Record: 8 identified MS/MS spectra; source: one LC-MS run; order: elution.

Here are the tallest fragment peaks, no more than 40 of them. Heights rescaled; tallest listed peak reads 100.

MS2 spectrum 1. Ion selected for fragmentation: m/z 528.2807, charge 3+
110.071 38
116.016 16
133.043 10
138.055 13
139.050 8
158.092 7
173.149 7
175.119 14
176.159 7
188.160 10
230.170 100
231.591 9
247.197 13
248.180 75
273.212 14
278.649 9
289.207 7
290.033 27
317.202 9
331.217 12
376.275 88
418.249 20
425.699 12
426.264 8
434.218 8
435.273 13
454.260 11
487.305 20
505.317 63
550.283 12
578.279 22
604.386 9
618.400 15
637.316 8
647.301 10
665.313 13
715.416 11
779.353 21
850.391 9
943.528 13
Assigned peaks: 376.275 y1 +K[TMT6plex], 505.317 y2 +E, 618.400 y3 +L, 331.217 b1 +[TMT6plex]-T, 418.249 b2 +S, 578.279 b3 +C[Carbamidomethyl], 665.313 b4 +S, 779.353 b5 +N, 850.391 b6 +A, 487.305 y2-H2O, 715.416 y4-NH3, 647.301 b4-H2O, 550.283 a3, 637.316 a4, 133.043 C(cam) immonium, 230.170 whole tag
First choice: [TMT6plex]-TSC[Carbamidomethyl]SNANLEK[TMT6plex] picked at isotope +1 [98%]
Molecular formula: C59[13C]8H114N16[15N]2O23S | Bonds covered: 9 of 9 | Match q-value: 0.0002

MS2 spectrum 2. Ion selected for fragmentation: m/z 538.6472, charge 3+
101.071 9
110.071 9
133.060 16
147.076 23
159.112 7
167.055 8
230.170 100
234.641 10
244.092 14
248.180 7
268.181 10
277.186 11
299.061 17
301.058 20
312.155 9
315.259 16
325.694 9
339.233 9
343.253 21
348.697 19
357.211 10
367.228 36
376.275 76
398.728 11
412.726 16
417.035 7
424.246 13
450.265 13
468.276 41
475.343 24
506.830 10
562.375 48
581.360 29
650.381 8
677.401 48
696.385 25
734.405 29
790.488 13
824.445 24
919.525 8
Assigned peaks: 376.275 y1 +K[TMT6plex], 475.343 y2 +V, 562.375 y3 +S, 677.401 y4 +D, 790.488 y5 +I, 367.228 b1 +[TMT6plex]-H, 468.276 b2 +T, 234.641 b2++, 581.360 b3 +L, 696.385 b4 +N[Deamidated], 348.697 b4++, 824.445 b5 +Q, 412.726 b5++, 450.265 b2-H2O, 919.525 b6-H2O, 339.233 a1, 244.092 N[Deamidated]Q internal, 101.071 Q immonium, 110.071 H immonium, 230.170 whole tag
First choice: [TMT6plex]-HTLN[Deamidated]QIDSVK[TMT6plex] [99%]
Molecular formula: C65[13C]8H122N16[15N]2O22 | Error: +0.5 ppm | Bonds covered: 9 of 9

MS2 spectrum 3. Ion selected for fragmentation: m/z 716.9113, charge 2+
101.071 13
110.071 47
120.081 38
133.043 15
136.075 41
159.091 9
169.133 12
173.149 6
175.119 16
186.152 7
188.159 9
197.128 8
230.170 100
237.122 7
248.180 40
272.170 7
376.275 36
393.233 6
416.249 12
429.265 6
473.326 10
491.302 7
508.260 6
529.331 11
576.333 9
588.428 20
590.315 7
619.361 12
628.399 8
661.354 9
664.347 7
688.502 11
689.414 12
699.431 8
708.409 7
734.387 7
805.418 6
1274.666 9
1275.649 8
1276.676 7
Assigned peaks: 376.275 y1 +K[TMT6plex], 491.302 y2 +N[Deamidated], 734.387 y4 +NE, 805.418 y5 +A, 416.249 b1 +[TMT6plex]-W, 529.331 b2 +L, 628.399 b3 +V, 699.431 b4 +A, 159.091 W immonium, 230.170 whole tag
First choice: [TMT6plex]-WLVANEN[Deamidated]K[TMT6plex] [90%]; [TMT6plex]-WLVAN[Deamidated]ENK[TMT6plex] [10%]
Molecular formula: C60[13C]8H107N13[15N]2O18 | Error: -3.3 ppm | Bonds covered: 6 of 7

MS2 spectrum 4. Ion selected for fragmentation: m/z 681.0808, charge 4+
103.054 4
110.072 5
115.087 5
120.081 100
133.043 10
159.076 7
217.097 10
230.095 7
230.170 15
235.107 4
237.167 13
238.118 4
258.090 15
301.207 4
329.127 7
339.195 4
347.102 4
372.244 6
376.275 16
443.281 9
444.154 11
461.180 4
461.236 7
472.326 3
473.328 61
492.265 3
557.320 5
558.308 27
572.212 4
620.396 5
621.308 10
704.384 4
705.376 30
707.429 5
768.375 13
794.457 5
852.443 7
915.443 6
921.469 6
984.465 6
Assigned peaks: 376.275 y1 +K[TMT6plex], 473.328 y2 +P, 237.167 y2++, 620.396 y3 +F, 707.429 y4 +S, 794.457 y5 +S, 301.207 b1 +[TMT6plex]-A, 372.244 b2 +A, 443.281 b3 +A, 558.308 b4 +N[Deamidated], 705.376 b5 +F, 852.443 b6 +F, 921.469 b7-H2O, 159.076 SA internal, 217.097 FS-H2O internal, 230.095 PC[Carbamidomethyl]-CO internal, 235.107 FS internal, 258.090 PC[Carbamidomethyl] internal, 329.127 PC[Carbamidomethyl]A internal, 347.102 C[Carbamidomethyl]AD internal, 444.154 PC[Carbamidomethyl]AD internal, 572.212 PC[Carbamidomethyl]ADQ internal, 120.081 F immonium, 133.043 C(cam) immonium, 230.170 whole tag
First choice: [TMT6plex]-AAAN[Deamidated]FFSASC[Carbamidomethyl]VPC[Carbamidomethyl]ADQSSFPK[TMT6plex] [98%]
Molecular formula: C114[13C]8H183N27[15N]2O37S2 | Error: -1.4 ppm | Bonds covered: 11 of 20 | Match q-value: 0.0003

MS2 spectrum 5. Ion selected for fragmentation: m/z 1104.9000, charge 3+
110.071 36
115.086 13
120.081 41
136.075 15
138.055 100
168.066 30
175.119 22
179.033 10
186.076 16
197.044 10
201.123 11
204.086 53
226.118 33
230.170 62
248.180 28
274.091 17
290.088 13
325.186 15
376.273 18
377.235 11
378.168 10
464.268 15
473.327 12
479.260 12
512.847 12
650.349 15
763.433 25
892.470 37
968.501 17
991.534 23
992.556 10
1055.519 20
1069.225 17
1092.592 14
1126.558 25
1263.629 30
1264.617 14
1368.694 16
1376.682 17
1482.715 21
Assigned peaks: 175.119 y1 +R, 968.501 y8, 1055.519 y9 +S, 1126.558 y10 +A, 1263.629 y11 +H, 377.235 b1 +[TMT6plex]-F, 464.268 b2 +S, 650.349 b3 +W, 763.433 b4 +I, 892.470 b5 +E, 991.534 b6 +V, 1092.592 b7 +T, 1368.694 b9 +FE, 325.186 PQV internal, 110.071 H immonium, 120.081 F immonium, 230.170 whole tag
First choice: [TMT6plex]-FSWIEVTFENPQVQIHASPEHVVMTR picked at isotope +2 [85%]; [TMT6plex]-FSWIEVTFENPQVQ[Deamidated]IHASPEHVVMTR picked at isotope +1 [5%]; [TMT6plex]-FSWIEVTFENPQ[Deamidated]VQIHASPEHVVMTR picked at isotope +1 [5%]
Molecular formula: C148[13C]4H229N38[15N]O42S | Bonds covered: 13 of 25 | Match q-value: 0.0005

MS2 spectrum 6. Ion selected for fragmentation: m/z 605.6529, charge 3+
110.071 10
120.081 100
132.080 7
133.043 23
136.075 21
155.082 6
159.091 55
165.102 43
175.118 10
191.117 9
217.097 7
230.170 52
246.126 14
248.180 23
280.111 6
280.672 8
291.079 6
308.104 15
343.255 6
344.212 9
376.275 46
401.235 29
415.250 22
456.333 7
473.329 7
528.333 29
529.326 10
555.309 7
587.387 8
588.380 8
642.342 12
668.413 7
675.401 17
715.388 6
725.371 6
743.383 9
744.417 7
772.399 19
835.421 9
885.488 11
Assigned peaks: 175.118 y1 +R, 772.399 y6, 885.488 y7 +L, 401.235 b2 +[TMT6plex]-GN, 555.309 b4 +PG, 642.342 b5 +S, 743.383 b6 +T, 725.371 b6-H2O, 120.081 F immonium, 136.075 Y immonium, 159.091 W immonium, 230.170 whole tag
First choice: [TMT6plex]-GNPGSTWLTSYVFR picked at isotope +1 [99%]
Molecular formula: C81[13C]4H125N20[15N]O23 | Bonds covered: 7 of 13 | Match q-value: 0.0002

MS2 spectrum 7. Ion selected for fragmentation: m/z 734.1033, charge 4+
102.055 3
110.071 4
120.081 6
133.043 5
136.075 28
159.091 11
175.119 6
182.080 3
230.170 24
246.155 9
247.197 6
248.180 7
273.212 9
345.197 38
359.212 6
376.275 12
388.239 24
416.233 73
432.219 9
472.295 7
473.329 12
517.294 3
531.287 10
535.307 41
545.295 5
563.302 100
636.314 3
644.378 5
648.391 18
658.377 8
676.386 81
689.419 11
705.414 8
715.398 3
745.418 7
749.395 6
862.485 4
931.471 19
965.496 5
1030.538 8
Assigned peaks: 175.119 y1 +R, 246.155 y2 +A, 432.219 y4 +GE, 531.287 y5 +V, 644.378 y6 +L, 745.418 y7 +T, 965.496 y9 +GY, 359.212 b1 +[TMT6plex]-E, 472.295 b2 +I, 658.377 b3 +W, 715.398 b4 +G, 931.471 b6 +TD, 1030.538 b7 +V, 102.055 E immonium, 133.043 C(cam) immonium, 136.075 Y immonium, 159.091 W immonium, 230.170 whole tag
First choice: [TMT6plex]-EIWGTDVVEYEC[Carbamidomethyl]QEGYTLVGEAR picked at isotope +1 [99%]
Molecular formula: C126[13C]4H195N30[15N]O44S | Bonds covered: 13 of 22 | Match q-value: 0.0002

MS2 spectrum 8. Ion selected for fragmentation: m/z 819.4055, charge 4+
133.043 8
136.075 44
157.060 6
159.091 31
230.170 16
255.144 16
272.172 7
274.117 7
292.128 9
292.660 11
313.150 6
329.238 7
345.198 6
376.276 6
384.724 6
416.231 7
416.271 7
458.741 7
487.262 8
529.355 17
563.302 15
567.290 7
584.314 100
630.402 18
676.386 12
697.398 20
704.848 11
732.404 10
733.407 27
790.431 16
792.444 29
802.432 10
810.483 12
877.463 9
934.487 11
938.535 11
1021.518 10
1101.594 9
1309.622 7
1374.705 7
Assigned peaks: 272.172 y2 +PR, 487.262 y5 +GSA, 584.314 y6 +P, 292.660 y6++, 697.398 y7 +I, 810.483 y8 +L, 938.535 y9 +Q, 1101.594 y10 +Y, 1374.705 y12 +SW, 329.238 b1 +[TMT6plex]-V, 416.271 b2 +S, 529.355 b3 +I, 630.402 b4 +T, 790.431 b5 +C[Carbamidomethyl], 877.463 b6 +S, 934.487 b7 +G, 1021.518 b8 +S, 1309.622 b11 +SSN, 255.144 y2-NH3, 567.290 y6-NH3, 274.117 SW internal, 292.128 YQ internal, 313.150 PGSA internal, 133.043 C(cam) immonium, 136.075 Y immonium, 159.091 W immonium, 230.170 whole tag
First choice: [TMT6plex]-VSITC[Carbamidomethyl]SGSSSNVGN[Deamidated]GYVSWYQLIPGSAPR picked at isotope +1 [85%]
Molecular formula: C140[13C]4H222N37[15N]O47S | Bonds covered: 17 of 28

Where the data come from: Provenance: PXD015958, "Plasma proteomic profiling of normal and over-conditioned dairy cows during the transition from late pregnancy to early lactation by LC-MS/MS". The sample was sourced from Bos taurus. Conditions of this sample: strain: Holstein; material: blood plasma. The protease used was trypsin. These spectra were measured on Q Exactive Plus.